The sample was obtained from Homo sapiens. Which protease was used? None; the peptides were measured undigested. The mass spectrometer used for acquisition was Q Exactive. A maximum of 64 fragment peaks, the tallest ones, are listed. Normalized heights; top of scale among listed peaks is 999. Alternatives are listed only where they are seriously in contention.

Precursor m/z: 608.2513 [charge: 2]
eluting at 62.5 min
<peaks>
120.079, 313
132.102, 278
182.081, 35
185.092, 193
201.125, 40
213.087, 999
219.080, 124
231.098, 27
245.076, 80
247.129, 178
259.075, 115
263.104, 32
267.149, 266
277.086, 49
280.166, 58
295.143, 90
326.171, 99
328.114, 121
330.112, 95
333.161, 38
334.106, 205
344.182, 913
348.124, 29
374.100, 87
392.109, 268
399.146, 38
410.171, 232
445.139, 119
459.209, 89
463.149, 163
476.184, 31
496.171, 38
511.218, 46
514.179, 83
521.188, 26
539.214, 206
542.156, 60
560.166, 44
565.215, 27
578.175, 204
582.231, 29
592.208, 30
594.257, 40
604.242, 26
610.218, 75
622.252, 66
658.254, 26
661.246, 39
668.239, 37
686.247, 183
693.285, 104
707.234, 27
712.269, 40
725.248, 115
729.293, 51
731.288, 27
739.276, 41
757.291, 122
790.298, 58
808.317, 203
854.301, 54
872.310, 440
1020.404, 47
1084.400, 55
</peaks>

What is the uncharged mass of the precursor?
From (m/z − 1.00728) × 2 we get 1214.488 Da.

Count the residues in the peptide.
Residue count: 10.

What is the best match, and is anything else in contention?
FFDEM[Oxidation]ADPDL (99%)

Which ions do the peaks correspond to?
213.087 [internal DP] | 344.182 [y3+] | 872.310 [b7+] | 120.079 [immonium F] | 132.102 [y1+] | 267.149 [a2+] | 410.171 [b3+] | 539.214 [b4+] | 334.106 [internal M[Oxidation]AD] | 808.317 [b7-CH4SO+] | 185.092 [internal DP-CO] | 686.247 [b5+] | 247.129 [y2+] | 463.149 [internal DEM[Oxidation]A] | 219.080 [internal M[Oxidation]A] | 757.291 [b6+] | 328.114 [internal DPD] | 259.075 [internal EM[Oxidation]-H2O] | 693.285 [b6-CH4SO+] | 326.171 [y3-H2O+] | 330.112 [internal EM[Oxidation]A-H2O] | 295.143 [b2+] | 459.209 [y4+] | 245.076 [internal DE] | 622.252 [b5-CH4SO+] | 1084.400 [b9+] | 854.301 [b7-H2O+] | 729.293 [a6+] | 277.086 [internal EM[Oxidation]] | 511.218 [a4+] | 739.276 [b6-H2O+] | 668.239 [b5-H2O+] | 263.104 [internal FD] | 348.124 [internal EM[Oxidation]A] | 658.254 [a5+]

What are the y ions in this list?
y1, y2, y3 and y4.

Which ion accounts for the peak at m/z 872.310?
The signal at m/z 872.310 is annotated b7+: the first 7 residues (FFDEMAD), charge 1+.

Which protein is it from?
V-type proton ATPase 116 kDa subunit a 1 (ATP6V0A1, Q93050), residues 138 to 147.

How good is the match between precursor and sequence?
Theoretical m/z 608.2474; mass error +6.5 ppm.